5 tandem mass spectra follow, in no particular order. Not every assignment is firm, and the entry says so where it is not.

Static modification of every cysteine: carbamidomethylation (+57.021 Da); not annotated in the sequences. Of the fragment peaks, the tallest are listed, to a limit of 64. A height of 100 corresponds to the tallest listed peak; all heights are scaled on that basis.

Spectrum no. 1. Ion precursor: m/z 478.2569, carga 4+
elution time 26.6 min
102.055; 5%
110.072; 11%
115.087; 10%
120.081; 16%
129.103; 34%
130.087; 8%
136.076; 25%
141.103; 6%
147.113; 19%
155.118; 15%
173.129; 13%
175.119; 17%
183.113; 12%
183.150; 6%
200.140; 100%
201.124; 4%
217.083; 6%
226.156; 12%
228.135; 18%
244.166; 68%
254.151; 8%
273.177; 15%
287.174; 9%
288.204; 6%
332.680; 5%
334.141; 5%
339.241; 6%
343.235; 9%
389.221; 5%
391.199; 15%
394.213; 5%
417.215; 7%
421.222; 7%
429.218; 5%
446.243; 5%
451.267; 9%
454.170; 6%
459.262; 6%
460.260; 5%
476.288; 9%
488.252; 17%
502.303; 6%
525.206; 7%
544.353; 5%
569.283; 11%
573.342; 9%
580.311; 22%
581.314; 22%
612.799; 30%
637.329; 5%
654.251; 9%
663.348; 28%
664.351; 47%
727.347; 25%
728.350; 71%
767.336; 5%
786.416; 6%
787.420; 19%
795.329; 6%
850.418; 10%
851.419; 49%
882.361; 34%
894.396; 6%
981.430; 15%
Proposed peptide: IKYAPISGGDHAEIDVPK [probable]
Mass error: +2.1 ppm
Cleavages seen: 7 of 17
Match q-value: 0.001
Protein's organism: Mus musculus
Labelled peaks:
244.166: y2+
129.103: y1-H2O+
612.799: y12++
136.076: immonium Y
147.113: y1+
226.156: y2-H2O+
569.283: y11++
110.072: immonium H
343.235: y3+
287.174: b5++
476.288: b4+
573.342: b5+
130.087: y1-NH3+
459.262: b4-NH3+
460.260: internal-KYAP
102.055: immonium E

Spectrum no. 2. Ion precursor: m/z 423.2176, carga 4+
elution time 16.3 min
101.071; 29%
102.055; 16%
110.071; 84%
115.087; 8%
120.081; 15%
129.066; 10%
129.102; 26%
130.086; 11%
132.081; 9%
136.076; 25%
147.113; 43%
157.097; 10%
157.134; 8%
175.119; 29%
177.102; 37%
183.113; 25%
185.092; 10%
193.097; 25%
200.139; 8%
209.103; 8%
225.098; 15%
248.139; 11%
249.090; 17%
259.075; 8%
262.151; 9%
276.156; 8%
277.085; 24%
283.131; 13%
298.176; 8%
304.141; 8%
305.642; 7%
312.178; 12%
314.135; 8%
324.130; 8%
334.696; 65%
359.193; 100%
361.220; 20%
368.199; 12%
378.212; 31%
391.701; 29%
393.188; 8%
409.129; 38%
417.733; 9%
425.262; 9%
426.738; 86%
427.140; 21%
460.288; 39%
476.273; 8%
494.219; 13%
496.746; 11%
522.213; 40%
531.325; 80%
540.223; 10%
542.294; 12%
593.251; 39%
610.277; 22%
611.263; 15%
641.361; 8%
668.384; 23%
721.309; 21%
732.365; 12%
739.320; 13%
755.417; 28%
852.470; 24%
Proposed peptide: ECHLAQVPSHAVVSR [confident]
Mass error: -0.2 ppm
Cleavages seen: 12 of 14
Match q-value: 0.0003
Protein's organism: Mus musculus
Labelled peaks:
426.738: y8++
110.071: immonium H
531.325: y5+
334.696: y6++
522.213: b4-H2O+
593.251: b5-H2O+
460.288: y4+
409.129: b3-H2O+
378.212: y7++
175.119: y1+
101.071: immonium Q
755.417: y7+
852.470: y8+
668.384: y6+
427.140: b3+
721.309: b6-H2O+
361.220: y3+
102.055: a1+
611.263: b5+
225.098: internal-SH
739.320: b6+
540.223: b4+
157.097: internal-PS-CO
185.092: internal-PS
417.733: y8-H2O++
262.151: y2+
476.273: y9++
209.103: internal-HA
393.188: internal-PSHA

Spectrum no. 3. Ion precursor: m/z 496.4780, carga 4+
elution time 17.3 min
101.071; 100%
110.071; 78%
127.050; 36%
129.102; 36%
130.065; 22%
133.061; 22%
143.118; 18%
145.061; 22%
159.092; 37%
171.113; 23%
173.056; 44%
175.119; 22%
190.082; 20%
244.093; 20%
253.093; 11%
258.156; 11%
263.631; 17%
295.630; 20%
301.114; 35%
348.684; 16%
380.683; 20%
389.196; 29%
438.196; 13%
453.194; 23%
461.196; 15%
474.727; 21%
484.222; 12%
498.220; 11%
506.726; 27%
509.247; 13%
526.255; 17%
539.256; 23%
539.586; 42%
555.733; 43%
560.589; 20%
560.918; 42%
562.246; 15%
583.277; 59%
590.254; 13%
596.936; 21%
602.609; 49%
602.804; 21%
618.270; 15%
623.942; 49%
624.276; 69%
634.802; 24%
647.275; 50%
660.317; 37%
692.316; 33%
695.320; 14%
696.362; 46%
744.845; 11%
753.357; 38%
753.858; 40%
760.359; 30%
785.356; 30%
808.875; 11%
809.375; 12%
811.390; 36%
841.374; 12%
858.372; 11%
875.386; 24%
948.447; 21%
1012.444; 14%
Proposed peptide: IGDQWDKQHDLGHMM[Oxidation]R [possible]; IGDQWDKQHDLGHM[Oxidation]MR [possible]
Protein's organism: Mus musculus
Labelled peaks, taking the likeliest candidate:
101.071: immonium Q
110.071: immonium H
624.276: y15+++ M+1
583.277: y5-CH4SO+
647.275: y5+
623.942: y15+++
696.362: y6-CH4SO+
753.858: y12-CH4SO++ M+1
753.357: y12-CH4SO++
159.092: immonium W
660.317: y11-CH4SO++
811.390: y7-CH4SO+
301.114: internal-GDQ
692.316: y11++
785.356: y12++
760.359: y6+
389.196: y3-CH4SO+
506.726: y8++
875.386: y7+
634.802: y10++
453.194: y3+
171.113: b2+
175.119: y1+
602.804: y10-CH4SO++
474.727: y8-CH4SO++
948.447: y8-CH4SO+
380.683: y6++
295.630: y4++
143.118: a2+
526.255: y4-CH4SO+
263.631: y4-CH4SO++
348.684: y6-CH4SO++
562.246: y9-NH3++
1012.444: y8+
590.254: y4+
509.247: internal-DKQH
438.196: y7++
258.156: y2-CH4SO+

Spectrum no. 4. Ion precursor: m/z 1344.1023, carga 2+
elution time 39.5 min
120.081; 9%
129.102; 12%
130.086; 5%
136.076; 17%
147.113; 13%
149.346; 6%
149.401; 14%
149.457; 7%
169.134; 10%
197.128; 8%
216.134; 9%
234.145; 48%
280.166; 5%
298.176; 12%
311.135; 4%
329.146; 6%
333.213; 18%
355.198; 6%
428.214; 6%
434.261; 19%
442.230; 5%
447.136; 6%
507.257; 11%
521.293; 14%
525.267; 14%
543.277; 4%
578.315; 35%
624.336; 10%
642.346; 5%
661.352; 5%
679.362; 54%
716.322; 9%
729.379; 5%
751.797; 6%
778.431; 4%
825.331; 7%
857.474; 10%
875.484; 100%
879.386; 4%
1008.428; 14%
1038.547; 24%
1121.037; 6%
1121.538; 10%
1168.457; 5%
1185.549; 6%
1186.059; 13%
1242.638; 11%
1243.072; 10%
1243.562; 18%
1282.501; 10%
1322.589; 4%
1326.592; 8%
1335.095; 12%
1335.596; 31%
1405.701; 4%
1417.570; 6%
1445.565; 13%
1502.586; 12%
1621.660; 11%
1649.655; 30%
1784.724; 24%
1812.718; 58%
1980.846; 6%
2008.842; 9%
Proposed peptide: SDDEIRYECNYGFYPVTGSTVSK [confident]
Mass error: +1.6 ppm
Cleavages seen: 20 of 22
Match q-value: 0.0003
Labelled peaks:
875.484: y9+
1812.718: b14+
679.362: y7+
234.145: y2+
578.315: y6+
1335.596: precursor-NH3++
1649.655: b13+
1038.547: y10+
1784.724: a14+
434.261: y4+
333.213: y3+
1243.562: y21++ M+1
136.076: immonium Y
1008.428: b8+
521.293: y5+
1445.565: b11+
147.113: y1+
1186.059: y20++ M+1
129.102: y1-H2O+
1335.095: precursor-H2O++
1502.586: b12+
298.176: internal-PVT
1242.638: y12+
1621.660: a13+
507.257: internal-FYPV
1243.072: y21++
1282.501: b10+
1121.538: y19++ M+1
169.134: internal-PV-CO
857.474: y9-H2O+
120.081: immonium F
216.134: y2-H2O+
2008.842: b16+
716.322: b6+
197.128: internal-PV
825.331: b13++
355.198: internal-PVTG
1417.570: a11+
1980.846: a16+
751.797: b12++
1121.037: y19++
447.136: b4+
1185.549: y20++
130.086: y1-NH3+
442.230: internal-PVTGS
280.166: internal-PVT-H2O
661.352: y7-H2O+
1168.457: b9+
543.277: internal-PVTGST
778.431: y8+
1405.701: y13+
879.386: b7+

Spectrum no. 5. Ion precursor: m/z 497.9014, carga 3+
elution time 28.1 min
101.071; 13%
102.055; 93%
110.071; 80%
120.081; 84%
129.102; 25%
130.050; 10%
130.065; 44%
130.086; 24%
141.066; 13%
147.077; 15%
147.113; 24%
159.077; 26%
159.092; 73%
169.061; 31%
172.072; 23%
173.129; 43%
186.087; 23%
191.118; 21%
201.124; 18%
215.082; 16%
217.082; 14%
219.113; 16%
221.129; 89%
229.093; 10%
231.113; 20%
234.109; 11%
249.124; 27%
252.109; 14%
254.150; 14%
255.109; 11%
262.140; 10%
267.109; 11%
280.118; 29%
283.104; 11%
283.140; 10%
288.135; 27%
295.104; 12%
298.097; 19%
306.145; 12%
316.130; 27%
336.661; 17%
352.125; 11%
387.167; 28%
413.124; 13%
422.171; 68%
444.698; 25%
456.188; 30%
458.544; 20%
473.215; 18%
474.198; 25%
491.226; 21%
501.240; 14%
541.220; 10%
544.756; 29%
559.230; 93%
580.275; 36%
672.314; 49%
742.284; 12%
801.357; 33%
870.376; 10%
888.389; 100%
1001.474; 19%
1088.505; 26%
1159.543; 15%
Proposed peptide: GTFANLSELHCDK [confident]
Mass error: -0.0 ppm
Cleavages seen: 10 of 12
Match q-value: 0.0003
Protein's organism: Mus musculus
Labelled peaks:
888.389: y7+
102.055: immonium E
559.230: y4+
221.129: internal-TF-CO
120.081: immonium F
110.071: immonium H
422.171: y3+
672.314: y5+
173.129: internal-LS-CO
801.357: y6+
280.118: y4++
288.135: b3-H2O+
249.124: internal-TF
159.077: b2+
129.102: y1-H2O+
444.698: y7++
474.198: b5-NH3+
147.113: y1+
130.086: y1-NH3+
186.087: internal-AN
491.226: b5+
191.118: internal-FA-CO
231.113: internal-TF-H2O
298.097: internal-HC
1001.474: y8+
473.215: b5-H2O+
201.124: internal-LS
336.661: y5++
219.113: internal-FA
501.240: y8++
217.082: internal-SE
141.066: b2-H2O+
413.124: internal-HCD
306.145: b3+
870.376: y7-H2O+
262.140: y2+
541.220: y4-H2O+

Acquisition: The sample was obtained from Mus musculus. Aged female mice were fed a high-fat diet with angiotensin II infusion to model HFpEF, then treated with semaglutide, vehicle or pair feeding, and compared with chow controls. Left ventricle and plasma proteomes were measured. The protease here was trypsin. MS/MS fragmentation: HCD.